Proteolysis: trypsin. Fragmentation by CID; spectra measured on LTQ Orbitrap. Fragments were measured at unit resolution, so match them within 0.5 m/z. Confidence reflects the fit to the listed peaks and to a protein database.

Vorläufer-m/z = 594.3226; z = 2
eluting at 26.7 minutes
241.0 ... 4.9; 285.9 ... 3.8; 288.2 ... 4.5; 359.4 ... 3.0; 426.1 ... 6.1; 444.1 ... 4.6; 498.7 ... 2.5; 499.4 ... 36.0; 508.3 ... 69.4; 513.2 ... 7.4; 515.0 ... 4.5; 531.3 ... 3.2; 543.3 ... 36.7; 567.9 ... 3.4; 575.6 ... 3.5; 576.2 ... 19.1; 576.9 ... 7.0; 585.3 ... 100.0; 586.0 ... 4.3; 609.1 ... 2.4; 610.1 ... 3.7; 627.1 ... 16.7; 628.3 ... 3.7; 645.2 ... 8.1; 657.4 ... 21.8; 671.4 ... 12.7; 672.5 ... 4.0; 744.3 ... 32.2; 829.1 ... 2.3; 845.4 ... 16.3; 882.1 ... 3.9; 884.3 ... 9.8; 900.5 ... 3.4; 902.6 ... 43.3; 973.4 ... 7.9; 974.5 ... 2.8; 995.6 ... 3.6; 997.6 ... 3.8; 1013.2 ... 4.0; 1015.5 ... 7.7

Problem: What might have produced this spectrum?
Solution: TALGTSNPSALR (firm)

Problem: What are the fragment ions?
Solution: 288.2 [y2 +LR]; 543.3 [y5 +PSA]; 657.4 [y6 +N]; 744.3 [y7 +S]; 845.4 [y8 +T]; 902.6 [y9 +G]; 1015.5 [y10 +L]; 508.3 [y10^2+]; 444.1 [b5]; 531.3 [b6 +S]; 645.2 [b7 +N]; 900.5 [b10 +PSA]; 997.6 [y10-H2O]; 499.4 [y10-H2O^2+]; 513.2 [b6-H2O]; 995.6 [b11-H2O]; 585.3 [prec-H2O^2+]

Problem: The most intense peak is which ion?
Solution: m/z 585.3 is identified as prec-H2O^2+, representing the whole peptide after loss of water.

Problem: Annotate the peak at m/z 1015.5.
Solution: m/z: 1015.5 | Ion: y10 | Description: the last 10 residues (LGTSNPSALR), charge 1+

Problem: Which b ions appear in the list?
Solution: b5, b6, b7 and b10.

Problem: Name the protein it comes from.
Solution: Os03g0151800 protein (Os03g0151800, A0A8J8Y500), residues 460 to 471 (not unique: other genes encoding it, 1).